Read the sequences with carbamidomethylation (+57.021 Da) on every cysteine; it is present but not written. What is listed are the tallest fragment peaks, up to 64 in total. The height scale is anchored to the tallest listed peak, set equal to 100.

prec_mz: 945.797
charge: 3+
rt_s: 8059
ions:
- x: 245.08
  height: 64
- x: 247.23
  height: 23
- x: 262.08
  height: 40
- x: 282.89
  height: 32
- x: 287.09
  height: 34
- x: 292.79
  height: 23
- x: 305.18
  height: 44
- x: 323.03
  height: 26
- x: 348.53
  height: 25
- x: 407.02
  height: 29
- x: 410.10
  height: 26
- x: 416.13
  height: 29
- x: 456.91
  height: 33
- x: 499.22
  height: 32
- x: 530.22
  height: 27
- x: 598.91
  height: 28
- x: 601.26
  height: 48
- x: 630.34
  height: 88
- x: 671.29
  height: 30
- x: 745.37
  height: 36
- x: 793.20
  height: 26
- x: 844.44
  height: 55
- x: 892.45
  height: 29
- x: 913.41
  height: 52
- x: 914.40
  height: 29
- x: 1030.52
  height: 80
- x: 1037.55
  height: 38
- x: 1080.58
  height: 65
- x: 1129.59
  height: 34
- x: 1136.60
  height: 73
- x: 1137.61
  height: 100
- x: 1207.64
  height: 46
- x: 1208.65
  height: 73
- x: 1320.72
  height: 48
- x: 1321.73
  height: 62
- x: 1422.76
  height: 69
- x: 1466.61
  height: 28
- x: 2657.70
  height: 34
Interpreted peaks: 630.34 is y(6) | 1030.52 is y(9) | 844.44 is y(8) | 305.18 is y(3) | 262.08 is b(2) | 745.37 is y(7) | 1129.59 is y(10)
What it could be:
  TCPAEYSGLKEEELVVWVDPLDGTK (confidence 90%)
Modified residues: only the fixed ones | Intensity explained: 23% | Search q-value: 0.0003 | Protein's organism: Sparus aurata | Neutral mass: 2834.369 Da | Order taken from the database: T1-C2, P3-V15, P20-D22, G23-K25

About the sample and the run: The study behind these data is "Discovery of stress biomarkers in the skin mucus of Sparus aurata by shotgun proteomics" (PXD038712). The sample was taken from Sparus aurata. Recorded for this sample: material: skin mucus; treatment: hypoxia. Protein cleavage by trypsin. Instrument used: Q Exactive.